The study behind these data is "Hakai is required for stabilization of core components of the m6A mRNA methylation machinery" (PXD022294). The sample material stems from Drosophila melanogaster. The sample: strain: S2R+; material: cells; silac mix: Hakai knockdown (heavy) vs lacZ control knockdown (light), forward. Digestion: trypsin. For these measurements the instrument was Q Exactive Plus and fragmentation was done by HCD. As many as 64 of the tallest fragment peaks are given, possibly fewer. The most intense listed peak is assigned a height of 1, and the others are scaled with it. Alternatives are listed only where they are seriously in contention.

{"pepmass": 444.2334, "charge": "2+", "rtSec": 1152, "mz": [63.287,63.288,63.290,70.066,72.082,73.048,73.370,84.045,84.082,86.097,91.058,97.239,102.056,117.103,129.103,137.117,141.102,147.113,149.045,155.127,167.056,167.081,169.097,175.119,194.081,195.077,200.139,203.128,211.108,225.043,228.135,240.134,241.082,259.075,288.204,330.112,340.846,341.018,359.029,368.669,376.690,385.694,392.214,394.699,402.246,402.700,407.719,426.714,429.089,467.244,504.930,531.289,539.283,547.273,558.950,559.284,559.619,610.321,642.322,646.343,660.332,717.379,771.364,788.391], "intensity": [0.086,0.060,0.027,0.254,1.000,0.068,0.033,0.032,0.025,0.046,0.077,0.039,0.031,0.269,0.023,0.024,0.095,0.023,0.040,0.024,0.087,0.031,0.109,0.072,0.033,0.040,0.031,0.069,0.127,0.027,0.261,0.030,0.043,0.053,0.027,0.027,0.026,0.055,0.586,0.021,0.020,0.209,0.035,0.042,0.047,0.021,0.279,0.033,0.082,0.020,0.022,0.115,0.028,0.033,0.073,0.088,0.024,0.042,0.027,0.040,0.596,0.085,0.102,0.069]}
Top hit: VQEENLR
Certainty: confident
Mods: none
Chemical formula: C36H62N12O14
Calculated monoisotopic mass: 886.4508 Da
Matched intensity: 46%
Bonds covered: 6 of 6
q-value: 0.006
Source protein: ATPase family AAA domain-containing protein 3A homolog (bor, Q9VEX6)
Position in protein: 157-163
Fragment matches:
72.082	Imm-V
660.332	y5
228.135	b2
385.694	y6-H2O++
211.108	b2-NH3
531.289	y4
771.364	y6-NH3
175.119	y1
788.391	y6
402.246	y3
86.097	Imm-L/I
394.699	y6++
84.045	Imm-E-H2O
200.139	a2
102.056	Imm-E
642.322	y5-H2O
288.204	y2